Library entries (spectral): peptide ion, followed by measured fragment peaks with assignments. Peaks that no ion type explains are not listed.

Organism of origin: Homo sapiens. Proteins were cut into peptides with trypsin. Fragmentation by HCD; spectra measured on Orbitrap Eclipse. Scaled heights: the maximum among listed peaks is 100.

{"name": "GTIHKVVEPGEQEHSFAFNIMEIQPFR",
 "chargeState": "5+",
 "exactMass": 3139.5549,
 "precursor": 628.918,
 "masses": [120.080, 175.118, 261.090, 262.118, 402.212, 409.220, 419.240, 529.291, 530.276, 547.299, 616.308, 636.384, 660.383, 703.345, 703.681, 735.448, 771.409, 789.425, 864.491, 888.444, 915.452, 920.466, 923.958, 997.494, 1054.514, 1111.063, 1111.562],
 "heights": [40, 17, 16, 9, 8, 8, 89, 8, 15, 42, 29, 9, 55, 30, 44, 9, 9, 100, 22, 12, 8, 41, 68, 55, 94, 17, 30],
 "ion": ["imm(F)", "y1", "ME internal", "FN internal", "y3-NH3", "b4", "y3", "y4-H2O", "y4-NH3", "y4", "b17+++", "b6", "y5", "b19+++", "b19+++ M+1", "b7", "y6-H2O", "y6", "b8", "b16++", "b17-NH3++", "y7", "b17++", "b18++", "b19++", "b20++", "b20++ M+1"]}
Certainty: 99%

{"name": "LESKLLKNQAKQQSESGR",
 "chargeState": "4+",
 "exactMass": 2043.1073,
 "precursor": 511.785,
 "masses": [215.139, 216.135, 243.134, 319.172, 440.250, 448.216, 451.251, 458.261, 460.234, 495.752, 507.530, 507.780, 529.626, 535.247, 551.272, 553.334, 559.783, 571.346, 572.329, 601.335, 608.291, 616.803, 644.349, 663.306, 680.851, 684.431, 728.881, 737.393, 774.341, 785.423, 785.922, 791.366, 793.934, 919.458, 990.495],
 "heights": [65, 20, 34, 30, 8, 21, 9, 8, 11, 16, 23, 17, 15, 41, 15, 9, 9, 12, 16, 100, 11, 33, 51, 27, 27, 10, 9, 28, 11, 9, 11, 37, 34, 11, 8],
 "ion": ["a2", "SK internal", "b2", "y3", "b4-H2O", "y4", "y16++++", "b4", "y8++", "y9++", "precursor-NH3++++", "precursor-NH3++++ M+1", "y14+++", "y5", "y10-NH3++", "b5-H2O", "y10++", "b5", "y15+++", "y16+++", "y11-NH3++", "y11++", "y17+++", "y6", "y12++", "b6", "y13-NH3++", "y13++", "y7-NH3", "y14-NH3++", "y14-NH3++ M+1", "y7", "y14++", "y8", "y9"]}
Certainty: 99%

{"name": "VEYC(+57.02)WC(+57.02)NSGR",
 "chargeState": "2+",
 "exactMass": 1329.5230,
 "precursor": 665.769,
 "masses": [133.043, 136.075, 159.092, 175.119, 201.123, 229.118, 232.141, 265.118, 293.113, 296.106, 319.123, 319.173, 324.102, 347.117, 390.167, 392.182, 416.189, 433.216, 435.134, 453.144, 470.182, 551.714, 576.221, 593.247, 762.298, 779.325, 922.333, 939.356, 1085.392, 1102.418, 1213.449, 1231.460],
 "heights": [5, 31, 4, 5, 45, 56, 7, 4, 2, 6, 4, 8, 19, 5, 3, 8, 3, 18, 6, 2, 14, 8, 5, 52, 5, 100, 3, 76, 3, 94, 5, 13],
 "ion": ["imm(C(cam))", "imm(Y)", "imm(W)", "y1", "a2", "b2", "y2", "EY-CO internal", "EY internal", "YC(+57.02)-CO internal", "C(+57.02)W-CO internal", "y3", "YC(+57.02) internal", "C(+57.02)W internal", "y6++", "b3", "y4-NH3", "y4", "EYC(+57.02)-H2O internal", "EYC(+57.02) internal", "y7++", "y8++", "y5-NH3", "y5", "y6-NH3", "y6", "y7-NH3", "y7", "y8-NH3", "y8", "y9-H2O", "y9"]}
Certainty: 99%